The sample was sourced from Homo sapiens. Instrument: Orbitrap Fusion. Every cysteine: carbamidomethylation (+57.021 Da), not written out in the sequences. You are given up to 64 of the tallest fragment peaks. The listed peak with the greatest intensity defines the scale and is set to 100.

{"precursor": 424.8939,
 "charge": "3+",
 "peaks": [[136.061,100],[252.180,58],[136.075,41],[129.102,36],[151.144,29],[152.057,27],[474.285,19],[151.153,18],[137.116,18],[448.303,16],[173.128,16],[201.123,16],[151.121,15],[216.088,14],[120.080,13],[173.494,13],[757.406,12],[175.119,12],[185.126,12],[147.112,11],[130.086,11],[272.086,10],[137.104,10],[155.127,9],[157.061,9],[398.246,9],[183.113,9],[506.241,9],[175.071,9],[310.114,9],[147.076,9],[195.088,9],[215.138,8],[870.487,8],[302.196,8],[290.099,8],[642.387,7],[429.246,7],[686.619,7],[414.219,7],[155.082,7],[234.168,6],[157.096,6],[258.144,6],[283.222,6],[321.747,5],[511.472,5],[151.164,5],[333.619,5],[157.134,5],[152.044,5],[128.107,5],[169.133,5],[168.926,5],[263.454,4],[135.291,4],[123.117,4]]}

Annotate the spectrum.
252.180	y2+
137.116	y1-H2O+
448.303	y4+
173.128	a2+
201.123	b2+
757.406	y7+
272.086	internal SSD-H2O
155.127	y1+
183.113	b2-H2O+
310.114	internal DGH
870.487	y8+
290.099	internal SSD
642.387	y6+
234.168	y2-H2O+

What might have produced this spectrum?
ISSDLDGHPVPK(+8), probability 0.99